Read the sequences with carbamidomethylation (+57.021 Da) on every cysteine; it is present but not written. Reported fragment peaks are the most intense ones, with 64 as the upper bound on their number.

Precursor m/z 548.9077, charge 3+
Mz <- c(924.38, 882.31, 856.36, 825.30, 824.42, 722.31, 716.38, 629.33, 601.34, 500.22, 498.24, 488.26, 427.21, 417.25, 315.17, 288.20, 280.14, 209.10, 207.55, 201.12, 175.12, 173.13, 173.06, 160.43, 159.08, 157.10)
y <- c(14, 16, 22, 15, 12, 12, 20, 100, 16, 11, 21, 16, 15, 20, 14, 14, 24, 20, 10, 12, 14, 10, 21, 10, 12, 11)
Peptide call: AHAFAQDDCPDELR
How sure: 0.99
Modified residues: only the fixed ones; Elemental formula: C68H101N21O25S; Calculated monoisotopic mass: 1643.6998 Da; Share of listed intensity explained: 55%; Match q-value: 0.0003; Species: Ramazzottius varieornatus
Identified fragments: 629.33 (y5); 280.14 (b3); 856.36 (b8); 498.24 (b5); 209.10 (b2); 417.25 (y3); 427.21 (b4); 175.12 (y1); 315.17 (y5²⁺); 288.20 (y2)

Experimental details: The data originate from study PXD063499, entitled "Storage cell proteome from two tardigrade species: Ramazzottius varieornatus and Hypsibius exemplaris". The study covers Ramazzottius varieornatus and Hypsibius exemplaris. Recorded for this sample: material: storage cells; treatment: starved 48 h. Proteolysis: trypsin. The peptide ions were fragmented by HCD; the mass spectrometer was Orbitrap Exploris 480.